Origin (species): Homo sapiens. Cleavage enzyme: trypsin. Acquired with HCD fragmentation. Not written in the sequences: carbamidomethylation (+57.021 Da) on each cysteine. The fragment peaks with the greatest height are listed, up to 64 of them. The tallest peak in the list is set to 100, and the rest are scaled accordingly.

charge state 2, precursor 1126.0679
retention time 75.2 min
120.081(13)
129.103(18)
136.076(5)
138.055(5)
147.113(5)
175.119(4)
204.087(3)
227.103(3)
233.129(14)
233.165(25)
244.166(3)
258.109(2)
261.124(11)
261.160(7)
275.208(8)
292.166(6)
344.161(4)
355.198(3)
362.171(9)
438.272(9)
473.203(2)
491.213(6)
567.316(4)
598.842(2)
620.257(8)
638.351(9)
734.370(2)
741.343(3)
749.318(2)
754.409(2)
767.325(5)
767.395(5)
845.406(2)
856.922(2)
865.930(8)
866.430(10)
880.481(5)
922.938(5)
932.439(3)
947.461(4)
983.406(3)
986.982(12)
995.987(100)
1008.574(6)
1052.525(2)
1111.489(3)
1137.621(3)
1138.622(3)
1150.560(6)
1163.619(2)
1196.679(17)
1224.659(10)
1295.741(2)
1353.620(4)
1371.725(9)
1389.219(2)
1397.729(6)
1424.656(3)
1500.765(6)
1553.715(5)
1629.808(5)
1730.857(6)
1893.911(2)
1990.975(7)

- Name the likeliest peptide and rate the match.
  * FIPYTEEFSEKLEAEYKK, 99%

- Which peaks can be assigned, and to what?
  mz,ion
147.113,y(1)
275.208,y(2)
438.272,y(3)
567.316,y(4)
638.351,y(5)
767.395,y(6)
880.481,y(7)
1008.574,y(8)
1137.621,y(9)
1224.659,y(10)
1371.725,y(11)
1500.765,y(12)
1629.808,y(13)
1730.857,y(14)
865.930,y(14)^2+
1893.911,y(15)
947.461,y(15)^2+
1990.975,y(16)
995.987,y(16)^2+
1052.525,y(17)^2+
261.160,b(2)
129.103,y(1)-H2O
856.922,y(14)-H2O^2+
986.982,y(16)-H2O^2+
233.165,a(2)
233.129,internal-PY-CO
261.124,internal-PY
292.166,internal-YK
344.161,internal-PYT-H2O
362.171,internal-PYT
491.213,internal-PYTE
620.257,internal-PYTEE
767.325,internal-PYTEEF
120.081,imm F
136.076,imm Y
866.430,y(14)^2+ isotope
1138.622,y(9) isotope

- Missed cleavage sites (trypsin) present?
  It contains 2, located after K11 and K17.

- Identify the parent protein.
  SEC23-interacting protein (SEC23IP, Q9Y6Y8), residues 355 to 372.

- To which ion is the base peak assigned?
  The ion y(16)^2+ accounts for m/z 995.987: the last 16 residues (PYTEEFSEKLEAEYKK), charge 2+.